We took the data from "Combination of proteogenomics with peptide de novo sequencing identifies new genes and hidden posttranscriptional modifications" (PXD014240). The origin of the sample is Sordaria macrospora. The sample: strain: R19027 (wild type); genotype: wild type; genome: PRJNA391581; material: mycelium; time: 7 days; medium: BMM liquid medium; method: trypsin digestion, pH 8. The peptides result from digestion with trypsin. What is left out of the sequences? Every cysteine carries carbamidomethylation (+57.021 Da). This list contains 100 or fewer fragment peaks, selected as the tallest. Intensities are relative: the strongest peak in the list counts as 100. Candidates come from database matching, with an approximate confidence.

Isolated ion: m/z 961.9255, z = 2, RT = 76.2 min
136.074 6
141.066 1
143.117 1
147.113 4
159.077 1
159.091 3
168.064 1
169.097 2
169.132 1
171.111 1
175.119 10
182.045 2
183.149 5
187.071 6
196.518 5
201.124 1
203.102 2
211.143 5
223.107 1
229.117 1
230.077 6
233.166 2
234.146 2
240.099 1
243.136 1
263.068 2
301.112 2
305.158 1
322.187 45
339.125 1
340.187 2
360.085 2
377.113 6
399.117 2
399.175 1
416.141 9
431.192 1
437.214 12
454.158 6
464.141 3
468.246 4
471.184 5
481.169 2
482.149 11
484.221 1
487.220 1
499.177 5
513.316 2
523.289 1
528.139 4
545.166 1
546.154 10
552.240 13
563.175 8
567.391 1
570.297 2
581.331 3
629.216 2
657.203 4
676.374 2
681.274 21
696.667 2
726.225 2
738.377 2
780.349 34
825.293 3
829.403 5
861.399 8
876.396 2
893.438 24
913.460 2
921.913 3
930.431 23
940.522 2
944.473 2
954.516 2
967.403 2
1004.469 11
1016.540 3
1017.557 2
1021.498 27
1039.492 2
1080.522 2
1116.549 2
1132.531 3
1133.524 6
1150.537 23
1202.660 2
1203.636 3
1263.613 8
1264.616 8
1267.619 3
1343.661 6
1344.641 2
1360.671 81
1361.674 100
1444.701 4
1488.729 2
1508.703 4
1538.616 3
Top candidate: GENDM[Oxidation]PLEQIVEDDFR
Confidence in the match: 0.99
Also possible: none
PTMs: oxidation on M5 | Elemental formula: C80H123N21O32S | Theoretical neutral mass: 1921.8364 Da | Precursor mass error: +0.0 ppm | Cleavages seen: 14 of 15 | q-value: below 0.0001 | Measured neutral mass: 1921.836 Da | Residues whose order the peaks leave open: G1-E2
Peak labels: 159.077: a2+ | 175.119: y1+ | 183.149: PL-CO internal | 187.071: b2+ | 201.124: VE-CO internal | 211.143: PL internal | 229.117: VE internal | 230.077: ND internal | 263.068: DM[Oxidation] internal | 301.112: b3+ | 305.158: y2-NH3+ | 322.187: y2+ | 340.187: PLE internal | 377.113: NDM[Oxidation] internal | 399.117: b4-NH3+ | 416.141: b4+ | 437.214: y3+ | 468.246: PLEQ internal | 487.220: M[Oxidation]PLE internal | 499.177: b5-CH4SO+ | 545.166: b5-H2O+ | 546.154: b5-NH3+ | 552.240: y4+ | 563.175: b5+ | 581.331: PLEQI internal | 681.274: y5+ | 780.349: y6+ | 893.438: y7+ | 1004.469: y8-NH3+ | 1021.498: y8+ | 1132.531: y9-H2O+ | 1150.537: y9+ | 1263.613: y10+ | 1264.616: y10+ isotope | 1360.671: y11+ | 1361.674: y11+ isotope